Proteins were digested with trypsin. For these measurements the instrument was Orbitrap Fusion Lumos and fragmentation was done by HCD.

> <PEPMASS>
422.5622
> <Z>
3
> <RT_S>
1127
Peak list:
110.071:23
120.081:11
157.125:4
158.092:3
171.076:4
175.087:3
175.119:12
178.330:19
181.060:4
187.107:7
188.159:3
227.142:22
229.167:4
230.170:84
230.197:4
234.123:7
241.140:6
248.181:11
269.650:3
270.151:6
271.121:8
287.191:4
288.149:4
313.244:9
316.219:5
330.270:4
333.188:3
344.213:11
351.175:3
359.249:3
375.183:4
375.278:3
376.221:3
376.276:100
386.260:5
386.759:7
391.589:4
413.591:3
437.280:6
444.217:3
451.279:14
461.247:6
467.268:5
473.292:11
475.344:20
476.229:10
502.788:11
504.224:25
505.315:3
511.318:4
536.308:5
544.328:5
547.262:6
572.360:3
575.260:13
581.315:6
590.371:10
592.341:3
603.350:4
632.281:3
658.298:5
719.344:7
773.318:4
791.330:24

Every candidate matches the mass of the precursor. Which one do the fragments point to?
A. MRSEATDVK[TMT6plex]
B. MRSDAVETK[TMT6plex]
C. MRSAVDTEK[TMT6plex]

Answer: A (MRSEATDVK[TMT6plex]).

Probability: 0.99
Ion assignments:
ion	m/z
y1	376.276
y2	475.344
y3	590.371
b2	288.149
b3	375.183
b4	504.224
b5	575.260
b7	791.330
y1-NH3	359.249
y3-H2O	572.360
b2-NH3	271.121
b6-H2O	658.298
b7-H2O	773.318
a4	476.229
a5	547.262
internal-RSEA	444.217
cleaved tag	230.170